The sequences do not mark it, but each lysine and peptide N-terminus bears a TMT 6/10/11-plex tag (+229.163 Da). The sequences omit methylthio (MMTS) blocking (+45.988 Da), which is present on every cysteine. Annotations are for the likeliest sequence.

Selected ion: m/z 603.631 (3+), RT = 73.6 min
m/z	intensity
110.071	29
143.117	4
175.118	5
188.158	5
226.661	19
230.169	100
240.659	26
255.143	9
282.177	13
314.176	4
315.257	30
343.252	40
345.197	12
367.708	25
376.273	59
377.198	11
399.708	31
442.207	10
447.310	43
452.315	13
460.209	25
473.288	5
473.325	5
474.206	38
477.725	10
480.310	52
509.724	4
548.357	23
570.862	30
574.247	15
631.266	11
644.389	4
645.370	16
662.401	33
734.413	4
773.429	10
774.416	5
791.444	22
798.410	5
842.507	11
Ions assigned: 376.273 y1, 447.310 y2, 548.357 y3, 662.401 y4, 791.444 y5, 343.252 b1, 480.310 b2, 240.659 b2 2+, 314.176 b3 2+, 798.410 b5, 399.708 b5 2+, 474.206 b6 2+, 509.724 b7 2+, 574.247 b8 2+, 631.266 b9 2+, 644.389 y4-H2O, 645.370 y4-NH3, 773.429 y5-H2O, 774.416 y5-NH3, 734.413 b5-CH4SO, 315.257 a1, 452.315 a2, 110.071 immonium H, 230.169 tag ion
Likeliest peptide: IHM(+15.99)GNCAENTAK
Estimated confidence: very high
Modified residues: oxidation on M3; Calculated monoisotopic mass: 1807.8785 Da; Precursor neutral mass: 1807.871 Da

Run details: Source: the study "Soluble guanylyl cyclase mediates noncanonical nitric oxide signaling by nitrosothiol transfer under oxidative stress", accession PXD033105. Species listed for the study: Mus musculus and Rattus norvegicus. Protease used: trypsin. The mass spectrometer was Q Exactive HF.